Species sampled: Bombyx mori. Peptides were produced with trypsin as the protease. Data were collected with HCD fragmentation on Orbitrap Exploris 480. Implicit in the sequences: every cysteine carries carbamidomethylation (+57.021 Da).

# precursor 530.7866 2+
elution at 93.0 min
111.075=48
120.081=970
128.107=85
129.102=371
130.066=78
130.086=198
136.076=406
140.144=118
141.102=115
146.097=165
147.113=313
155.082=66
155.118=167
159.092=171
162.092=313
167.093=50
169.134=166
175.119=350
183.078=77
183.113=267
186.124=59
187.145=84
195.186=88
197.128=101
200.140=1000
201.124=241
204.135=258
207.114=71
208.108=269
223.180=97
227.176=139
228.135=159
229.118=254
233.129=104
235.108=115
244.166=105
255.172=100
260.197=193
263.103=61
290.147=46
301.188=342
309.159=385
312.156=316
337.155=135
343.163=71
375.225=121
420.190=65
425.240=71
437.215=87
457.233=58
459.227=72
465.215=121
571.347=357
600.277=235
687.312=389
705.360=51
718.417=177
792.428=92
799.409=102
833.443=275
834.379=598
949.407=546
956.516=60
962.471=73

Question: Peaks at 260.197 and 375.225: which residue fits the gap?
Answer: For a gap of 115.028, the match is aspartate (D), with residue mass 115.027.

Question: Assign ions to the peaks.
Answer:
* 120.081 = imm. F
* 129.102 = y1-H2O
* 130.086 = y1-NH3
* 147.113 = y1
* 200.140 = a2
* 228.135 = b2
* 260.197 = y2
* 312.156 = internal PVD
* 343.163 = b3
* 375.225 = y3
* 425.240 = internal PVDL
* 459.227 = internal DFPV
* 571.347 = y5
* 718.417 = y6
* 833.443 = y7

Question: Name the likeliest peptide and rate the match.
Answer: NIDFPVDLK
Chance of being right: 0.99
Other candidates: n/a
Likely also present: IDFSYFDR (2+, m/z 531.75): y1 175.119, b2 229.118, y2 290.147, y3 437.215, y4 600.277, y5 687.312, y6 834.379, y7 949.407